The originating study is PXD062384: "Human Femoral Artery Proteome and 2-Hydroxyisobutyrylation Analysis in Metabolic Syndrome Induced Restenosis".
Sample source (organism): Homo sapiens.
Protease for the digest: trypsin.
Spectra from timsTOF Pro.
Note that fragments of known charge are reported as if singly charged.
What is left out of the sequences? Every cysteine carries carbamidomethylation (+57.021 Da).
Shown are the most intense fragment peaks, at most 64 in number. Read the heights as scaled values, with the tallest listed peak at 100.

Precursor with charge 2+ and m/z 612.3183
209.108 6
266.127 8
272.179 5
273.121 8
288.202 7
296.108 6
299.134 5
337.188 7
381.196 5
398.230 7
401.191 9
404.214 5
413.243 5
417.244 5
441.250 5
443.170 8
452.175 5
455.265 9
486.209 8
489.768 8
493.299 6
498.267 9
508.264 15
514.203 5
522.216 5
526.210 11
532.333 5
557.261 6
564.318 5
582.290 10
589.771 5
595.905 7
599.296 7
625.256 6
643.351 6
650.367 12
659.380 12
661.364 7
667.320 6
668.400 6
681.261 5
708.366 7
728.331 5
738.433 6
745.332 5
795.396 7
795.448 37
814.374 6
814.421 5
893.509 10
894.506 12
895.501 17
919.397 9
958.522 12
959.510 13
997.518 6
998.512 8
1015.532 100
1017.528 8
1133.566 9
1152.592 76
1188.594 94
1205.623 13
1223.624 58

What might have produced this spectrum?
AHGYGAHLELR
Posterior probability: 99%

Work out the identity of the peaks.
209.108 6 ?
266.127 8 b_3
272.179 5 ?
273.121 8 ?
288.202 7 y_2
296.108 6 ?
299.134 5 ?
337.188 7 ?
381.196 5 ?
398.230 7 y_7²⁺
401.191 9 ?
404.214 5 ?
413.243 5 ?
417.244 5 y_3
441.250 5 ?
443.170 8 ?
452.175 5 ?
455.265 9 ?
486.209 8 b_5
489.768 8 ?
493.299 6 ?
498.267 9 ?
508.264 15 y_9²⁺
514.203 5 ?
522.216 5 ?
526.210 11 ?
532.333 5 ?
557.261 6 ?
564.318 5 ?
582.290 10 ?
589.771 5 ?
595.905 7 ?
599.296 7 ?
625.256 6 ?
643.351 6 ?
650.367 12 y_5-NH3
659.380 12 ?
661.364 7 ?
667.320 6 ?
668.400 6 ?
681.261 5 ?
708.366 7 ?
728.331 5 ?
738.433 6 y_6
745.332 5 ?
795.396 7 ?
795.448 37 y_7
814.374 6 ?
814.421 5 ?
893.509 10 ?
894.506 12 ?
895.501 17 ?
919.397 9 ?
958.522 12 y_8
959.510 13 ?
997.518 6 y_9-H2O
998.512 8 y_9-NH3
1015.532 100 y_9
1017.528 8 ?
1133.566 9 ?
1152.592 76 y_10
1188.594 94 ?
1205.623 13 ?
1223.624 58 precursor

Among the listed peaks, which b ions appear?
b3 and b5.